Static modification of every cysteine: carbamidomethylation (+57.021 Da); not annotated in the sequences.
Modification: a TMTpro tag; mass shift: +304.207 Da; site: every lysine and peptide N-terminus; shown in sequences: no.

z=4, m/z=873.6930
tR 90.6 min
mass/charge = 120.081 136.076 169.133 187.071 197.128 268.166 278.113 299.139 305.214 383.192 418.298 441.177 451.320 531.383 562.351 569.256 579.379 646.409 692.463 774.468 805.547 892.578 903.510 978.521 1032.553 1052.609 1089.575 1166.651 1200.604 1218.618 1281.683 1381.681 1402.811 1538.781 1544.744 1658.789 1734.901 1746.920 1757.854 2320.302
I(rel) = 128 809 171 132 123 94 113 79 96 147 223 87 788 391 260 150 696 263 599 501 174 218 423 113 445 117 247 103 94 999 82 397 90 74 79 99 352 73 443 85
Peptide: LLN(deam)QEEGEYYNVPVADADNCSLLQK
How sure: high
Formula: C140[13C]14H241N33[15N]4O52S | Monoisotopic mass: 3490.7423 Da | Mass error: +0.2 ppm | Bonds covered: 21 of 24 | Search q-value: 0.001 | Source protein: Protein kinase C gamma type (Prkcg, P63319) | Position in protein: 277-301 | Protein's organism: Rattus norvegicus | Observed mass: 3490.743 Da | Order not fixed by the main ion series: P13-V14, A15-A17
Peak assignments:
y1: 451.320
y2: 579.379
y3: 692.463
y4: 805.547
y5: 892.578
y6: 1052.609
y7: 1166.651
y8: 1281.683
y11: 1538.781
y13: 1734.901
b1: 418.298
b2: 531.383
b3: 646.409
b4: 774.468
b5: 903.510
b6: 1032.553
b7: 1089.575
b8: 1218.618
b9: 1381.681
b10: 1544.744
b11: 1658.789
b12: 1757.854
y2-NH3: 562.351
b8-H2O: 1200.604
int. VP-CO: 169.133
int. EG: 187.071
int. VP: 197.128
int. PVA: 268.166
int. YN: 278.113
int. PVAD: 383.192
int. YYN: 441.177
int. PVADAD: 569.256
immonium Y: 136.076
tag ion: 305.214

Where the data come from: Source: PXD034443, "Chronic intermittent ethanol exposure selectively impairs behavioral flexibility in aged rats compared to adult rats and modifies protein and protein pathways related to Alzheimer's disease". Sample origin: Rattus norvegicus. Recorded for this sample: material: hippocampus; time: young adult (8 weeks old at start); tmt mix: ethanol gavage and water gavage rats; fraction: 18. The proteins had been digested by trypsin. Acquired on Q Exactive HF.